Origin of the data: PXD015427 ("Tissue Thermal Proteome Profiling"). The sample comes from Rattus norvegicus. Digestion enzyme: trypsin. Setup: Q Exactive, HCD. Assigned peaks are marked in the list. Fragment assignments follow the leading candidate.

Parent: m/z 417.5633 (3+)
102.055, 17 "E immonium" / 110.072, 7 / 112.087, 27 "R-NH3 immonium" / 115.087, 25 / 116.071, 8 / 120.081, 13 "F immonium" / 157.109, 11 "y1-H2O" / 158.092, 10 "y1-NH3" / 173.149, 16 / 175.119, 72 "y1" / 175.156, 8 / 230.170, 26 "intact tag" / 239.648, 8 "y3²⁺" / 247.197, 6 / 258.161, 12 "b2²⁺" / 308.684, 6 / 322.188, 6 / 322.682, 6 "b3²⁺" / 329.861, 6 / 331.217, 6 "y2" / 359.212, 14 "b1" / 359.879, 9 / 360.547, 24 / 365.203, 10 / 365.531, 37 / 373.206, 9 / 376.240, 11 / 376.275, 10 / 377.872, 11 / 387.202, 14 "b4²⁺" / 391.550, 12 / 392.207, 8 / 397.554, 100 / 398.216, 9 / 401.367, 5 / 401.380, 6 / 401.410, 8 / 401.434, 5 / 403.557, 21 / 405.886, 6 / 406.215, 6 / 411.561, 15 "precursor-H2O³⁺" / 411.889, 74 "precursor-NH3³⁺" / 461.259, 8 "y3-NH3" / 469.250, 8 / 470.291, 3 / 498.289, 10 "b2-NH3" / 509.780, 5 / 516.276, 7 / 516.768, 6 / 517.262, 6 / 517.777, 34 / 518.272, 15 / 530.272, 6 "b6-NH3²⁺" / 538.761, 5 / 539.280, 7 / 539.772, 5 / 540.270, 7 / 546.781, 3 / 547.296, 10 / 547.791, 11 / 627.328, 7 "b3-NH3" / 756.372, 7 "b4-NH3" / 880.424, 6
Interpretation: [+229.1629]-EREEFRR [0.99]
Modified residues: a TMT 6/10/11-plex tag on the N-terminus; Calculated mass: 1249.6730 Da; Precursor error: -4.0 ppm; Intensity explained: 41%; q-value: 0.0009; Protein: C-x(9)-C motif containing 1 (Cmc1, D3ZTN2); Location: 191-197; Measured neutral mass: 1249.668 Da